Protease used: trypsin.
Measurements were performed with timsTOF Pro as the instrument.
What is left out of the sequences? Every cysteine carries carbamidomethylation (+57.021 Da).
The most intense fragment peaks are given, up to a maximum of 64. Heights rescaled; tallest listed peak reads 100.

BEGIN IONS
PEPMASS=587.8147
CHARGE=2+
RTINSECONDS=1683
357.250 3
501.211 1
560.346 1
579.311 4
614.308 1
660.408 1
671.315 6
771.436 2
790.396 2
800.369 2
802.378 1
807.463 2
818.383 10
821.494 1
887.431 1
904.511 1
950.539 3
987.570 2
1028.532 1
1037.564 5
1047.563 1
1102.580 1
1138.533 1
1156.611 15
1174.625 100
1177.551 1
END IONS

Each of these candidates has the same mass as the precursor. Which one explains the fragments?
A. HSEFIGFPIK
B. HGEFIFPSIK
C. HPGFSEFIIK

Answer: A, HSEFIGFPIK.

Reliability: very high, 99%
Assigned peaks: 357.250 [y3], 501.211 [b4], 579.311 [parent-NH3(2+)], 671.315 [b6], 800.369 [b7-H2O], 818.383 [b7], 821.494 [y7], 950.539 [y8], 1028.532 [b9], 1037.564 [y9], 1174.625 [parent]